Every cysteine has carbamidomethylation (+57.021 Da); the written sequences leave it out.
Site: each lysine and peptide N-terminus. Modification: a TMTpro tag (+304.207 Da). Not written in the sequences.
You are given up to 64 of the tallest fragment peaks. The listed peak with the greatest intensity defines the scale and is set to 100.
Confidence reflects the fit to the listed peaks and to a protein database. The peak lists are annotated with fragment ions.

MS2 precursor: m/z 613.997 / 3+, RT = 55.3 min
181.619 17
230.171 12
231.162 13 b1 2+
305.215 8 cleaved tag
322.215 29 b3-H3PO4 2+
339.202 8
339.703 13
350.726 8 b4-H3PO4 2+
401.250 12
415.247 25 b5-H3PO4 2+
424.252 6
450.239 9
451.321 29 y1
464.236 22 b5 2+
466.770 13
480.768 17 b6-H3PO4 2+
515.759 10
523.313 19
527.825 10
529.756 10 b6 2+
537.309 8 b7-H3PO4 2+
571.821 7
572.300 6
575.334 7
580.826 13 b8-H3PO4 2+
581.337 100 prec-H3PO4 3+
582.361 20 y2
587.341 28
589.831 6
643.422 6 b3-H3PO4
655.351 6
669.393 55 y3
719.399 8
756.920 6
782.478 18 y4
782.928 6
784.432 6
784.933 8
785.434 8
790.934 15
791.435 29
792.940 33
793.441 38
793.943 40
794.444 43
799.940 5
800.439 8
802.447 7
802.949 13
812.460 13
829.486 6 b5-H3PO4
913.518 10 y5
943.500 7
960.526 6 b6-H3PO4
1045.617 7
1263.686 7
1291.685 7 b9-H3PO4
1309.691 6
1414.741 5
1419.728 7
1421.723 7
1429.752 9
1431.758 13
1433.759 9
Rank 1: RLS(ph)GEMISMK
Confidence: high, 99%
PTMs: phosphorylation on S3; Matched intensity: 42%; Cleavages seen: 6 of 9; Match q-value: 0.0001; From protein: Potassium channel subfamily K member 13 (Kcnk13, Q8R1P5); Neutral mass: 1838.969 Da; Order taken from the database: L2-E5

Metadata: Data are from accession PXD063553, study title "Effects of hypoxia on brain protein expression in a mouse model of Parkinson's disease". Sample from Mus musculus. Sample conditions: strain: C57BL/6J; material: substantia nigra; extract: phosphopeptide enrichment (Fe-NTA); method: TMTpro multiplex, Orbitrap LC-MS/MS; mixed conditions: alpha-synuclein monomer or preformed fibril injection, normoxia (21% oxygen) or hypoxia (11% oxygen). Digested with trypsin. The experiment used HCD for fragmentation.